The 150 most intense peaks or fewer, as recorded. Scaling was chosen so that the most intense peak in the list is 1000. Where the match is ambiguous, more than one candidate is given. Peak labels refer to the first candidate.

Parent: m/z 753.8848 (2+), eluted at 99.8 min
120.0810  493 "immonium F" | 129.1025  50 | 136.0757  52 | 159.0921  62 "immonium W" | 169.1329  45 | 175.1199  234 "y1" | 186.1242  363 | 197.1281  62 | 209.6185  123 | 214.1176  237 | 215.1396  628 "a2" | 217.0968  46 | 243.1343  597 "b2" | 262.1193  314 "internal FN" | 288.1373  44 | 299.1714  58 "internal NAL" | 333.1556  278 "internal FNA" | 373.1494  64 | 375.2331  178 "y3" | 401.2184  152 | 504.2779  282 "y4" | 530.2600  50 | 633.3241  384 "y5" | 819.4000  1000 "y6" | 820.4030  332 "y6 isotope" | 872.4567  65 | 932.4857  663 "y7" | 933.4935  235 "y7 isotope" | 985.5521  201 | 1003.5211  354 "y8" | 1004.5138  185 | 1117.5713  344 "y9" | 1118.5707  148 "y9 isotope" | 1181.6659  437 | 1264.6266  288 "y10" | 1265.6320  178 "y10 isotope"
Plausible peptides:
  LEFNALWEESLR | 99%
Modified residues: none
Error: +2.4 ppm
Explained intensity: 76%
Backbone bonds with an ion: 9 of 11
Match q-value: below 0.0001
Neutral mass: 1505.755 Da

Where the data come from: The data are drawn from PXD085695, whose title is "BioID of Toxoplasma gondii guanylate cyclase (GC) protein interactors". The analysed material came from Toxoplasma gondii RH. Sample conditions: strain: RH; material: tachyzoites (purified from human foreskin fibroblasts); treatment: biotin 160 µM; time: 18 h; medium: D10 medium on human foreskin fibroblasts; extract: streptavidin pull-down of biotinylated proteins, on-bead trypsin digest. Protein cleavage by trypsin. Spectra were acquired on Q Exactive.